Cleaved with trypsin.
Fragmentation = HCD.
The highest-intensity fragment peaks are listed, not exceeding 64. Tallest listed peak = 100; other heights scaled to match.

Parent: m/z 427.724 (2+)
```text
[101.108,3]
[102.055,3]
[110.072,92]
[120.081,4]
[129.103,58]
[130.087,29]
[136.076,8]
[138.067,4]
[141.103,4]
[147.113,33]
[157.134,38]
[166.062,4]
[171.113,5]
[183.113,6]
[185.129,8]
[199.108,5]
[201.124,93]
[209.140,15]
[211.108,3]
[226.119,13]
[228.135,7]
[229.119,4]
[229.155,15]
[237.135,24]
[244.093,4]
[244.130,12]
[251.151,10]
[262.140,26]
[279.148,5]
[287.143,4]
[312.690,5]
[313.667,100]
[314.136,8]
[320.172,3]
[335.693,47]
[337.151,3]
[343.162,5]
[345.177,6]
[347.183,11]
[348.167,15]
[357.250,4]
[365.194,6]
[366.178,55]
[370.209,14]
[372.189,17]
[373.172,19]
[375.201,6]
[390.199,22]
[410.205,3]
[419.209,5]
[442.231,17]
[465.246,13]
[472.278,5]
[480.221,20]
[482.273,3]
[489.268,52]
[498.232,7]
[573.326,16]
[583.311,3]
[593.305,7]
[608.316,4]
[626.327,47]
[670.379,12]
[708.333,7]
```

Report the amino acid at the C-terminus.
Lysine (K).

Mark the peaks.
147.113 -> y1 | 262.140 -> y2 | 390.199 -> y3 | 489.268 -> y4 | 626.327 -> y5 | 313.667 -> y5++ | 370.209 -> y6++ | 229.119 -> b2 | 366.178 -> b3 | 465.246 -> b4 | 593.305 -> b5 | 708.333 -> b6 | 129.103 -> y1-H2O | 130.087 -> y1-NH3 | 244.130 -> y2-H2O | 372.189 -> y3-H2O | 373.172 -> y3-NH3 | 608.316 -> y5-H2O | 211.108 -> b2-H2O | 348.167 -> b3-H2O | 201.124 -> a2 | 419.209 -> parent-NH3++ | 209.140 -> internal-HV-CO | 228.135 -> internal-VQ | 237.135 -> internal-HV | 244.093 -> internal-QD | 251.151 -> internal-LH | 343.162 -> internal-VQD | 365.194 -> internal-HVQ | 480.221 -> internal-HVQD | 101.108 -> Imm-K | 110.072 -> Imm-H

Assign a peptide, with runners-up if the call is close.
DLHVQDK (99%)